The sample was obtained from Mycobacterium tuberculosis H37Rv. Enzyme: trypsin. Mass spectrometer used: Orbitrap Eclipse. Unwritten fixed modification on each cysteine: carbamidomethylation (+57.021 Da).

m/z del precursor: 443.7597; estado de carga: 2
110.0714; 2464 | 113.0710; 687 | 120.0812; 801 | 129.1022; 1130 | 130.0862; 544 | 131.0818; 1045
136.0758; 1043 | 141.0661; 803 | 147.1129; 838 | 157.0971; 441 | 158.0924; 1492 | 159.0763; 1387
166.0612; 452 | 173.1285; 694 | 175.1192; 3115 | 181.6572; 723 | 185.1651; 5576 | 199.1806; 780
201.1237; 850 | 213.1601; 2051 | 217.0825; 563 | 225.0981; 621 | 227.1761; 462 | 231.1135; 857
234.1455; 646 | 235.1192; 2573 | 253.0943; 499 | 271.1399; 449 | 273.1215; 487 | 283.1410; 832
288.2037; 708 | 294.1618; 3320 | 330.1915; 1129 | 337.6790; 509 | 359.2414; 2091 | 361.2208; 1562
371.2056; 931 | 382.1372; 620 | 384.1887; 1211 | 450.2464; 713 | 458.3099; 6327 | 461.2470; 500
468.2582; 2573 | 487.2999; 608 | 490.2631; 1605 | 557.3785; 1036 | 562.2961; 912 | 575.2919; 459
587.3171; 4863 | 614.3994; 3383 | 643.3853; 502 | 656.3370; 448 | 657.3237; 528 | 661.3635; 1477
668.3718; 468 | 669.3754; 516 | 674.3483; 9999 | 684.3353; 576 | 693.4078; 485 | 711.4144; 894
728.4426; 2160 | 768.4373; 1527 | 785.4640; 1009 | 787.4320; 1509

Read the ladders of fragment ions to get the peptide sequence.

Since the precursor at m/z 443.7597 has charge 2+, its neutral mass is 885.505 Da.

y series | from C-terminus | start H2O + H+ (19.018):
y1 175.1192: +156.1014 = R
y2 288.2037: +113.0845 = L/I
y3 359.2414: +71.0377 = A
y4 458.3099: +99.0685 = V
y5 557.3785: +99.0686 = V
y6 614.3994: +57.0209 = G
y7 728.4426: +114.0432 = N
y8 785.4640: +57.0214 = G
MH+ exceeds the last y ion by 101.05, corresponding to T

Here is the b series, read from the N-terminus and starting from a proton (1.007):
b2 159.0763: +158.0690 = a gap that could be A + S, or G + T
b3 273.1215: +114.0452 = N

The peptide matched here is TGNGVVALR; its mass is calculated as 885.503 Da. The ladders do not distinguish L from I.

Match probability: 0.99
Interpreted peaks: y4+ (458.3099) | y6+ (614.3994) | y1+ (175.1192) | y7+ (728.4426) | y3+ (359.2414) | y8-NH3+ (768.4373) | y1-NH3+ (158.0924) | b2+ (159.0763) | a2+ (131.0818) | y5+ (557.3785) | y8+ (785.4640) | y7-NH3+ (711.4144) | b2-H2O+ (141.0661) | y2+ (288.2037) | b3+ (273.1215) | int(NGV) (271.1399)
Apparently also in the isolation window: VLSPESVR (2+, m/z 443.75): b2+ (213.1601) | y3+ (361.2208) | y4+ (490.2631) | y5+ (587.3171) | y6+ (674.3483) | y7+ (787.4320)